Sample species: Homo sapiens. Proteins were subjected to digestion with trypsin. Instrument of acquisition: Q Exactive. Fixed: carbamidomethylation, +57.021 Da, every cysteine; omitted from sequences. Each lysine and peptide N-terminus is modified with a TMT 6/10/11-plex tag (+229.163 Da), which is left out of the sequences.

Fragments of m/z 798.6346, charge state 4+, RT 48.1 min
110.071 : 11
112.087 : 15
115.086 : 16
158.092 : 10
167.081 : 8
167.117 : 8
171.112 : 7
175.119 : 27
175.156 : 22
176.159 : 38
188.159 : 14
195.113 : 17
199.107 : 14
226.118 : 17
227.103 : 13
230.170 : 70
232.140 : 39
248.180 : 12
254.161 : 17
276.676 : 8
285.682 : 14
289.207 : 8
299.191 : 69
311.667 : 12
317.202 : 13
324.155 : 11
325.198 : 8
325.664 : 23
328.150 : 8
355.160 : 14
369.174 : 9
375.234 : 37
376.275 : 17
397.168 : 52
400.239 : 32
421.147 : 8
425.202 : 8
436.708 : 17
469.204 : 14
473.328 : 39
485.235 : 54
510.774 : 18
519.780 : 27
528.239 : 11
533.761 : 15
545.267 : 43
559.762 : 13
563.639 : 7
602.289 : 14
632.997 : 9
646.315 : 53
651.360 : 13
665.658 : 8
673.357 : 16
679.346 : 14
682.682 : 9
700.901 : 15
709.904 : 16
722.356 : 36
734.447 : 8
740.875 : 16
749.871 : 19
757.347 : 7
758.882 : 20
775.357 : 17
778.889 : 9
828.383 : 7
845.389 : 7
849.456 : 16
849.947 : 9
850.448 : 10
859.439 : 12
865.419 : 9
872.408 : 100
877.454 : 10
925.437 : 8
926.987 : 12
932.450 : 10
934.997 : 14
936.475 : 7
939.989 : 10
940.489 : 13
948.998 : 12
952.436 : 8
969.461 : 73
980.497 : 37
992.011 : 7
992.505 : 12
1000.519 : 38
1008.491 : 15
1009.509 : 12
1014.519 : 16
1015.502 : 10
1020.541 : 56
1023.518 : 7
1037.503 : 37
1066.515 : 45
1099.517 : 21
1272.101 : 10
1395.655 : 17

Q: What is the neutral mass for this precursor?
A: Taking the proton mass 1.00728 off the m/z and then multiplying by 4 gives 3190.509 Da.

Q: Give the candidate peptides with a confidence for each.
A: S[Phospho]PRPQQDPARPQEPTMPPPETPSEGR
P(correct): 0.99
Competing matches: nothing close

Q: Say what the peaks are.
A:
y8: 872.408
y9: 969.461
tag ion: 230.170
b7-H3PO4: 1020.541
y9 2+: 485.235
y6: 646.315
b1: 397.168
y10: 1066.515
y5: 545.267
y2: 232.140
y19 2+: 1037.503
internal PRPQQD: 722.356
y1: 175.119
b3 2+: 325.664
b7-H3PO4 2+: 510.774
y7: 775.357
internal PP: 195.113
y13: 1395.655
y8 2+: 436.708
internal PQ: 226.118
internal PR: 254.161
b16-H3PO4 2+: 1014.519
y10 2+: 533.761
imm R-NH3: 112.087
internal PARPQE: 679.346
internal PT: 199.107
internal PQQD: 469.204
internal PQE: 355.160
b7 2+: 559.762
internal EP: 227.103
b15-H3PO4 2+: 948.998
y5-NH3: 528.239
internal PPE: 324.155
b13-H3PO4 2+ iso1: 850.448
y1-NH3: 158.092
y25 3+: 932.450
a1: 369.174
b13-H3PO4 2+: 849.947
y9-NH3: 952.436
internal PPET: 425.202
b4-H3PO4 2+: 325.198
b3-H3PO4 2+: 276.676
internal EPT: 328.150
internal PP-CO: 167.117
b15 3+: 665.658
internal PT-CO: 171.112
y7-H2O: 757.347

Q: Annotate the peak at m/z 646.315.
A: m/z 646.315 is labelled y6, which refers to the last 6 residues (TPSEGR), charge 1+.

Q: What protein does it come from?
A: Protein PML (PML, P29590), residues 8 to 33.